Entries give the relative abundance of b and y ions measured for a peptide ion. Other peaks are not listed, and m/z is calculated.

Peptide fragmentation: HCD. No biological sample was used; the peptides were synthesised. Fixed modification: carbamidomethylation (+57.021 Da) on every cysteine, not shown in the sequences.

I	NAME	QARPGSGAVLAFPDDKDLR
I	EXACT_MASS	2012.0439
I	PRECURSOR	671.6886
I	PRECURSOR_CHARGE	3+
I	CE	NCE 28
175.12 8 (y1+)
288.20 58 (y2+)
363.19 11 (b8++)
412.72 38 (b9++)
429.72 39 (y7++)
469.26 49 (b10++)
503.25 20 (y8++)
504.78 39 (b11++)
531.32 9 (y4+)
538.77 8 (y9++)
578.32 8 (b12++)
595.31 10 (y10++)
646.35 8 (y5+)
725.37 24 (b8+)
761.38 10 (y6+)
824.44 43 (b9+)
829.43 5 (y16++)
858.43 100 (y7+)
863.43 53 (b17++)
937.52 10 (b10+)
1005.50 27 (y8+)
1008.56 32 (b11+)
1076.54 21 (y9+)
1155.63 17 (b12+)
1189.62 10 (y10+)

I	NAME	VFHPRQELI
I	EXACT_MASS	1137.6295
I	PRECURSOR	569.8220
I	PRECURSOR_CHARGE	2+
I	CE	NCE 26
247.14 12 (b2+)
384.20 67 (b3+)
446.75 100 (y7++)
447.73 12 (b7++)
504.27 43 (b8++)
520.29 11 (y8++)
755.44 91 (y6+)
892.50 29 (y7+)

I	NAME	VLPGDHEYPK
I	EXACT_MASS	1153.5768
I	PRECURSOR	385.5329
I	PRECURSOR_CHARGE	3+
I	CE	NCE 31
147.11 32 (y1+)
213.16 28 (b2+)
244.17 100 (y2+)
337.17 11 (y5++)
394.68 7 (y6++)
407.23 29 (y3+)
423.19 23 (y7++)
471.72 77 (y8++)
673.33 17 (y5+)
788.36 7 (y6+)
845.38 38 (y7+)

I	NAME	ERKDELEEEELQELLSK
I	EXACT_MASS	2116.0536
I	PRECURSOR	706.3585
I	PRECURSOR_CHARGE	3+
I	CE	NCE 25
147.11 19 (y1+)
234.14 76 (y2+)
265.14 1 (b4++)
286.15 5 (b2+)
329.66 2 (b5++)
347.23 44 (y3+)
359.21 4 (y6++)
386.20 11 (b6++)
414.25 2 (b3+)
415.75 10 (y7++)
450.72 35 (b7++)
460.31 28 (y4+)
480.27 2 (y8++)
515.25 47 (b8++)
529.27 8 (b4+)
544.80 3 (y9++)
579.77 57 (b9++)
589.36 48 (y5+)
609.32 4 (y10++)
644.29 97 (b10++)
658.32 13 (b5+)
673.84 2 (y11++)
700.83 71 (b11++)
717.41 100 (y6+)
730.38 1 (y12++)
764.86 26 (b12++)
771.40 19 (b6+)
829.38 38 (b13++)
830.50 73 (y7+)
885.92 41 (b14++)
900.44 26 (b7+)
942.47 29 (b15++)
959.54 54 (y8+)
985.98 12 (b16++)
1029.48 16 (b8+)
1088.58 38 (y9+)
1158.53 10 (b9+)
1217.63 28 (y10+)
1287.57 9 (b10+)
1346.67 8 (y11+)
1400.65 3 (b11+)

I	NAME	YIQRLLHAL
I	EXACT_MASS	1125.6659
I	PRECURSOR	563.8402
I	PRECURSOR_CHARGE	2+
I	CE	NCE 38
132.10 11 (y1+)
203.14 8 (y2+)
277.15 5 (b2+)
281.16 5 (b4++)
337.70 4 (b5++)
340.20 14 (y3+)
394.24 2 (b6++)
405.21 1 (b3+)
425.77 2 (y7++)
453.28 1 (y4+)
462.77 17 (b7++)
482.31 2 (y8++)
498.29 3 (b8++)
561.31 26 (b4+)
566.37 1 (y5+)
674.40 33 (b5+)
722.47 3 (y6+)
787.48 100 (b6+)
850.53 21 (y7+)
924.54 10 (b7+)
963.61 8 (y8+)

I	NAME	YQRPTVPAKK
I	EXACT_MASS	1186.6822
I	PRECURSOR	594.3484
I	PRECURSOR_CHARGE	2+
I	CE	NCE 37
147.11 53 (y1+)
275.21 36 (y2+)
292.13 10 (b2+)
323.67 3 (b5++)
346.24 5 (y3+)
373.20 5 (b6++)
421.73 5 (b7++)
443.30 40 (y4+)
448.23 34 (b3+)
646.33 25 (b5+)
740.47 10 (y7+)
745.40 100 (b6+)
842.45 3 (b7+)
896.57 3 (y8+)
913.49 83 (b8+)
1024.63 2 (y9+)
1041.58 59 (b9+)

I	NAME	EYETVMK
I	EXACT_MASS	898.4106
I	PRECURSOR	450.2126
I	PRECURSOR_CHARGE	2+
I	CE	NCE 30
147.11 52 (y1+)
278.15 100 (y2+)
293.11 4 (b2+)
377.22 35 (y3+)
385.69 3 (y6++)
478.27 73 (y4+)
607.31 68 (y5+)
770.38 8 (y6+)

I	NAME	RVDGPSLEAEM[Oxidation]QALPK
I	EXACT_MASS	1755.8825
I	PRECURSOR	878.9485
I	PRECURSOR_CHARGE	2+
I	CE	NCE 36
147.11 18 (y1+)
244.17 100 (y2+)
256.18 3 (b2+)
357.25 9 (y3+)
371.20 51 (b3+)
427.72 6 (b8++)
428.23 7 (b4+)
428.29 2 (y4+)
463.24 11 (b9++)
527.76 9 (b10++)
601.28 8 (b11++)
612.31 8 (b6+)
700.83 9 (b13++)
725.39 18 (b7+)
854.44 34 (b8+)
925.47 21 (b9+)
1054.52 39 (b10+)
1201.55 10 (b11+)
1400.65 3 (b13+)
1513.73 6 (b14+)

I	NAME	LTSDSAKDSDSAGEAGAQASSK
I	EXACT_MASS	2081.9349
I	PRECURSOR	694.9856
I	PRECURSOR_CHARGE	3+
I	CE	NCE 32
147.11 6 (y1+)
215.14 46 (b2+)
234.14 8 (y2+)
321.18 19 (y3+)
324.67 3 (y7++)
360.19 9 (y8++)
392.21 24 (y4+)
417.20 6 (b4+)
453.21 5 (b9++)
453.22 5 (y10++)
504.23 4 (b5+)
510.73 5 (b10++)
520.27 18 (y5+)
554.24 9 (b11++)
575.27 4 (b6+)
589.76 4 (b12++)
589.77 4 (y13++)
591.31 19 (y6+)
618.27 8 (b13++)
648.33 100 (y7+)
682.79 6 (b14++)
718.31 5 (b15++)
719.37 84 (y8+)
754.84 5 (y16++)
818.39 4 (b8+)
833.88 9 (y18++)
848.41 23 (y9+)
891.39 8 (y19++)
905.42 58 (b9+)
905.43 58 (y10+)
934.91 50 (y20++)
976.47 11 (y11+)
985.43 19 (y21++)
1020.45 8 (b10+)
1063.50 7 (y12+)
1107.48 8 (b11+)
1178.52 9 (b12+)
1235.54 10 (b13+)
1265.56 3 (y14+)
1364.58 3 (b14+)

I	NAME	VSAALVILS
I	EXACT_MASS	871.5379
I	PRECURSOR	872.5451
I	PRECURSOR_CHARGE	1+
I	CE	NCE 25
187.11 1 (b2+)
219.13 2 (y2+)
258.14 1 (b3+)
329.18 8 (b4+)
332.22 1 (y3+)
431.29 3 (y4+)
442.27 74 (b5+)
541.33 100 (b6+)
544.37 2 (y5+)
615.41 1 (y6+)
654.42 77 (b7+)
686.44 1 (y7+)
767.50 23 (b8+)

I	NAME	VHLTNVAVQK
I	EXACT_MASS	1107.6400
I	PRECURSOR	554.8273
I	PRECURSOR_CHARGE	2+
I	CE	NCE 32
147.11 21 (y1+)
237.13 100 (b2+)
275.17 17 (y2+)
350.22 30 (b3+)
368.21 4 (b7++)
374.24 12 (y3+)
445.28 12 (y4+)
451.27 5 (b4+)
505.29 76 (y9++)
544.35 6 (y5+)
565.31 8 (b5+)
658.39 8 (y6+)
664.38 15 (b6+)
735.41 23 (b7+)
759.44 42 (y7+)
834.48 10 (b8+)
872.52 75 (y8+)
962.54 3 (b9+)

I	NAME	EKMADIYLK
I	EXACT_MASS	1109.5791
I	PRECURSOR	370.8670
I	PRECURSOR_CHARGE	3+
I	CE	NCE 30
147.11 100 (y1+)
212.13 9 (y3++)
258.14 13 (b2+)
260.20 81 (y2+)
268.68 3 (y4++)
389.19 8 (b3+)
423.26 83 (y3+)
426.20 5 (b7++)
536.34 15 (y4+)
575.25 19 (b5+)
651.37 6 (y5+)
722.41 2 (y6+)